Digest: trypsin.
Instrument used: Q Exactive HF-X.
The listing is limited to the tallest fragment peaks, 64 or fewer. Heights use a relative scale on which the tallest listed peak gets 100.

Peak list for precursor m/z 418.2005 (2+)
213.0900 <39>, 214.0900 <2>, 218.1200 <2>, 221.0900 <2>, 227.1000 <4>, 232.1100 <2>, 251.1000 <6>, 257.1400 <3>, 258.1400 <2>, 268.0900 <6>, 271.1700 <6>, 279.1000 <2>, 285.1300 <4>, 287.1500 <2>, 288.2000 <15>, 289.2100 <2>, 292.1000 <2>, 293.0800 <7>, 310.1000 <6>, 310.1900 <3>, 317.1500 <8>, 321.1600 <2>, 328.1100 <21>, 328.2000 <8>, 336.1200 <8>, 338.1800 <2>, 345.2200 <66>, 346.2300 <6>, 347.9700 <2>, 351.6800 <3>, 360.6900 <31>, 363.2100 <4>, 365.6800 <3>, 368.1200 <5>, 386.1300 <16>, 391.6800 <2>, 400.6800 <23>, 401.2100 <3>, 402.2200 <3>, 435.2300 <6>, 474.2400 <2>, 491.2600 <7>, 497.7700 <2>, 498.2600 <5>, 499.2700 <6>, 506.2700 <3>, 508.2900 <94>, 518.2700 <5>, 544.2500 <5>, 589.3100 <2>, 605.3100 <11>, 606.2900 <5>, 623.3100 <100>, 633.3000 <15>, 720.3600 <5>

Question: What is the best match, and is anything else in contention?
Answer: DPDYGLR
P(correct): 0.98

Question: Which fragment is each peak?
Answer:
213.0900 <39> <b2>, 214.0900 <2> <?>, 218.1200 <2> <?>, 221.0900 <2> <internal YG>, 227.1000 <4> <?>, 232.1100 <2> <?>, 251.1000 <6> <?>, 257.1400 <3> <?>, 258.1400 <2> <?>, 268.0900 <6> <?>, 271.1700 <6> <y2-NH3>, 279.1000 <2> <?>, 285.1300 <4> <?>, 287.1500 <2> <?>, 288.2000 <15> <y2>, 289.2100 <2> <?>, 292.1000 <2> <?>, 293.0800 <7> <?>, 310.1000 <6> <b3-H2O>, 310.1900 <3> <?>, 317.1500 <8> <?>, 321.1600 <2> <?>, 328.1100 <21> <b3>, 328.2000 <8> <y3-NH3>, 336.1200 <8> <?>, 338.1800 <2> <?>, 345.2200 <66> <y3>, 346.2300 <6> <?>, 347.9700 <2> <?>, 351.6800 <3> <y6-H2O++>, 360.6900 <31> <y6++>, 363.2100 <4> <?>, 365.6800 <3> <?>, 368.1200 <5> <?>, 386.1300 <16> <?>, 391.6800 <2> <?>, 400.6800 <23> <?>, 401.2100 <3> <?>, 402.2200 <3> <?>, 435.2300 <6> <?>, 474.2400 <2> <?>, 491.2600 <7> <y4-NH3>, 497.7700 <2> <?>, 498.2600 <5> <?>, 499.2700 <6> <?>, 506.2700 <3> <?>, 508.2900 <94> <y4>, 518.2700 <5> <?>, 544.2500 <5> <?>, 589.3100 <2> <?>, 605.3100 <11> <y5-H2O>, 606.2900 <5> <y5-NH3>, 623.3100 <100> <y5>, 633.3000 <15> <?>, 720.3600 <5> <y6>

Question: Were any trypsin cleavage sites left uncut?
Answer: No, none.